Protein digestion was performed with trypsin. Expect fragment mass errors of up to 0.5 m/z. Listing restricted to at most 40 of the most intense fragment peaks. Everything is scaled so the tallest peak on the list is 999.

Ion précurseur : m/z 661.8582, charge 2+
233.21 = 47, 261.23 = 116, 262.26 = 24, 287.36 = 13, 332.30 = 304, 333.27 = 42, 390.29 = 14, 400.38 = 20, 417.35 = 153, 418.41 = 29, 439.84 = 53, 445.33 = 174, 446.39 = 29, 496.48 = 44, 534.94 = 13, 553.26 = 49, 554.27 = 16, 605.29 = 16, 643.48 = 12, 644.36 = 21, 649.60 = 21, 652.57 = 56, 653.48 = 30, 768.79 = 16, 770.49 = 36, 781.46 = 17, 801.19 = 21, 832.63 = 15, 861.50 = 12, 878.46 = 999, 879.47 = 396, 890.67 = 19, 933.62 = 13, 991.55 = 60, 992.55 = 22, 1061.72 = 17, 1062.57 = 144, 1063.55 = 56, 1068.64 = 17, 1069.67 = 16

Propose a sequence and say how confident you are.
IFALPEVYQSR
Reliability: secure
Alternatives: n/a

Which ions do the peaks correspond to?
233.21 a2+, 261.23 b2+, 332.30 b3+, 390.29 y3+, 417.35 a4+, 439.84 y7++, 445.33 b4+, 446.39 b4+ iso1, 496.48 y8++, 553.26 y4+, 554.27 y4+ iso1, 770.49 b7+, 878.46 y7+, 879.47 y7+ iso1, 991.55 y8+, 992.55 y8+ iso1, 1062.57 y9+, 1063.55 y9+ iso1

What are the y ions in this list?
y3, y4, y7, y8 and y9.

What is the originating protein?
Annexin (CGI_10019493, K1RTF1), residues 475 to 485; it is shared, with other genes numbering 4.

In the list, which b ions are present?
b2, b3, b4 and b7.